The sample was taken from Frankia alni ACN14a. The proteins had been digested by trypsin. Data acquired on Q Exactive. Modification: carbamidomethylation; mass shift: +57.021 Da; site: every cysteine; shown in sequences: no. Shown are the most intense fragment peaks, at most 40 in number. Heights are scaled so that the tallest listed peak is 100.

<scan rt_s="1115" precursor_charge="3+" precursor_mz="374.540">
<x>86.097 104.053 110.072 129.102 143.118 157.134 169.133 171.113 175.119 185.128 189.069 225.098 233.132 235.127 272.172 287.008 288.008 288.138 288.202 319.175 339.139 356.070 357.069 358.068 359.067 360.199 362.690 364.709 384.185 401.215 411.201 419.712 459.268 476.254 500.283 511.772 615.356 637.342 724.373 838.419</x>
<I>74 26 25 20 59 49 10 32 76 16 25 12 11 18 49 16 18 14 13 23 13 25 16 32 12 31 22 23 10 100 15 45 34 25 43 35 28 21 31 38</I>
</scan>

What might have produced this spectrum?
VAINSHVPER (0.99)

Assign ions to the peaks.
ion	m/z
L/I immonium	86.097
H immonium	110.072
a2	143.118
internal AI-CO	157.134
b2	171.113
y1	175.119
internal AI	185.128
internal SH	225.098
y5²⁺	319.175
internal NSH	339.139
y6²⁺	362.690
y3-NH3	384.185
y3	401.215
y7-NH3²⁺	411.201
y7²⁺	419.712
y8²⁺	476.254
y4	500.283
y9²⁺	511.772
y5	637.342
y6	724.373
y7	838.419

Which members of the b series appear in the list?
b2.